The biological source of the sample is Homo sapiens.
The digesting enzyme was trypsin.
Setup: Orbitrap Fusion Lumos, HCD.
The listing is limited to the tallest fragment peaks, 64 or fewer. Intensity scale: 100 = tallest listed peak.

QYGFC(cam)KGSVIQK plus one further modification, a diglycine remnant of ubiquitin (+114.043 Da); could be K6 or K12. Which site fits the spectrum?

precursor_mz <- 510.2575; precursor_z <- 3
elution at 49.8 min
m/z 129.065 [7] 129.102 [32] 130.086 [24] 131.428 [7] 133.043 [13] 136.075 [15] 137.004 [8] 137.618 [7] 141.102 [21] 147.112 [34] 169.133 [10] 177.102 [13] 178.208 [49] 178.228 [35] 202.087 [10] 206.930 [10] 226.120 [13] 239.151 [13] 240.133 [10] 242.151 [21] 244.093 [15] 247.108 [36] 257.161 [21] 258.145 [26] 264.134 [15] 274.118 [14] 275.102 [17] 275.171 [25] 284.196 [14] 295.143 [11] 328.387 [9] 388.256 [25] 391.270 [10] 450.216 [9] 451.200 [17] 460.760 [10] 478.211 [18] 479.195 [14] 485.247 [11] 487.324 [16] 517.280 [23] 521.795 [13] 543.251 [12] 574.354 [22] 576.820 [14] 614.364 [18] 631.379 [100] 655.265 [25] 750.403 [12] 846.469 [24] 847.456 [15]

The location is K6: QYGFC(cam)K(gg)GSVIQK. The modification must be on K6, not on K12, to fit y1 at 147.112, y2 at 275.171 and y6 at 631.379.

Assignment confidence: very high, 99%
Matched peaks:
y1-H2O	129.102
y1-NH3	130.086
immonium C(cam)	133.043
immonium Y	136.075
y1	147.112
internal-IQ	242.151
y2-H2O	257.161
y2-NH3	258.145
a2	264.134
b2-H2O	274.118
b2-NH3	275.102
y2	275.171
y3	388.256
b7++	478.211
b4-NH3	479.195
y4	487.324
y8++	517.280
y5	574.354
y6	631.379